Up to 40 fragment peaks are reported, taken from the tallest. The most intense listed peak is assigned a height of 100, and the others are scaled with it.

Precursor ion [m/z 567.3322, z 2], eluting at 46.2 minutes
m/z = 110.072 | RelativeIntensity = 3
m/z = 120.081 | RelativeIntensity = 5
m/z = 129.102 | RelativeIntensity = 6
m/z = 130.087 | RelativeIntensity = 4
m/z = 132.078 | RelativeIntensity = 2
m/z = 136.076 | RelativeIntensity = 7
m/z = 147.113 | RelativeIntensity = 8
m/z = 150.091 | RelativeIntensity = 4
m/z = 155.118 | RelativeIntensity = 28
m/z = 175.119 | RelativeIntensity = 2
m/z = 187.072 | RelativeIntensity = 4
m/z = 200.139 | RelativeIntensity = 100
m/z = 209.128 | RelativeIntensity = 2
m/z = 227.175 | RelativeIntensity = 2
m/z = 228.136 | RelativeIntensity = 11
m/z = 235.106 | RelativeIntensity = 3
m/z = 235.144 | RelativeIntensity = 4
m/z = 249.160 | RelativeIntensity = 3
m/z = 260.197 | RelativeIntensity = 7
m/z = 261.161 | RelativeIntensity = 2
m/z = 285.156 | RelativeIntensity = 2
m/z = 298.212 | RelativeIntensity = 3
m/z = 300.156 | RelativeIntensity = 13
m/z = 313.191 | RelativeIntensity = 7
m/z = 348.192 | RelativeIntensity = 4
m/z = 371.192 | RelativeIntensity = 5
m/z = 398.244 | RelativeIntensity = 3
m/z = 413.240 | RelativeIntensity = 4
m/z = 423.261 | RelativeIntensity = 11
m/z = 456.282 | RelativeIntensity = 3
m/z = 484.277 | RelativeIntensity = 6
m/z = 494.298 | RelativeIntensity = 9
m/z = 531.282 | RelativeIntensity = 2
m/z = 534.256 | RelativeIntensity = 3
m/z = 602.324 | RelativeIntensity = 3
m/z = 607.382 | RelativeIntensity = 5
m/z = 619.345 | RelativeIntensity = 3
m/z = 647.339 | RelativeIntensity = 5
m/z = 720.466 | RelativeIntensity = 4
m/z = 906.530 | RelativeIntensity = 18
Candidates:
1) (+57.02)-GIGELLAYLK - 70%
Peak identities:
* 129.102 = y1-H2O
* 130.087 = y1-NH3
* 136.076 = imm Y
* 147.113 = y1
* 187.072 = internal GE
* 200.139 = a2
* 227.175 = internal LL
* 228.136 = b2
* 235.106 = internal AY
* 260.197 = y2
* 285.156 = b3
* 298.212 = internal LLA
* 300.156 = internal IGE
* 348.192 = internal LAY
* 413.240 = internal IGEL
* 423.261 = y3
* 494.298 = y4
* 607.382 = y5
* 720.466 = y6
* 906.530 = y8

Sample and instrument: Taxonomy: Methylomonas sp. Cleaved with trypsin. Acquired on Q Exactive Plus with HCD.